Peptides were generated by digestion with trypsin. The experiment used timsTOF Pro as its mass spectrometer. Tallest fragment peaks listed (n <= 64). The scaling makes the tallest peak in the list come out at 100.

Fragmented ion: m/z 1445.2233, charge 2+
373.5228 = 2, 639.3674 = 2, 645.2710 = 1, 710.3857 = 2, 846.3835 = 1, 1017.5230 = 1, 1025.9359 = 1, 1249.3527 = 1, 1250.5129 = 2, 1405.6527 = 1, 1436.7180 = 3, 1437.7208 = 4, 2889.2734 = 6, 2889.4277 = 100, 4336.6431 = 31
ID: QQNAYGGFSSTQDTVVALQALALYSTR
Match confidence: possible, 60%
Neutral mass: 2888.432 Da
Ion assignments:
ion	m/z
b6-NH3+	645.2710
y6+	710.3857
precursor-NH3++	1436.7180
precursor+	2889.4277